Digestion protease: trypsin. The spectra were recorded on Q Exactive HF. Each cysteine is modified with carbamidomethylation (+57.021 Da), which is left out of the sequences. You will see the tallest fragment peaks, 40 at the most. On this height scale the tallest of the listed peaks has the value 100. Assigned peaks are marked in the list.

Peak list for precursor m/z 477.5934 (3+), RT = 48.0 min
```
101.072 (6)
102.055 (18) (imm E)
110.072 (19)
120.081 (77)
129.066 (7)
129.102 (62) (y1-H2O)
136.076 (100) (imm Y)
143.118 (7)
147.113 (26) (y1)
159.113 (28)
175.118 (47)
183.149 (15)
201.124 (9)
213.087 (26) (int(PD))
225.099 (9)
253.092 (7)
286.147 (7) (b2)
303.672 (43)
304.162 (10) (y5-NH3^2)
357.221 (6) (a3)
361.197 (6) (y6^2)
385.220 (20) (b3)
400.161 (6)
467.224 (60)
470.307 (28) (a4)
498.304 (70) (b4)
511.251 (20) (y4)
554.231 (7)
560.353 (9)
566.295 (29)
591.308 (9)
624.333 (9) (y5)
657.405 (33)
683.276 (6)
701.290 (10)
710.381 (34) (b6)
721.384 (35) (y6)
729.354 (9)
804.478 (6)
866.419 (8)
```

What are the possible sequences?
REVLPDPLYNSK
Confidence: firm, 99%
Close rivals: n/a

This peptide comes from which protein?
Small ribosomal subunit protein uS7 (rpsG, Q8DVV5), residues 10 to 21.

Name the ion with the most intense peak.
m/z 136.076 represents imm Y, namely the immonium ion of tyrosine.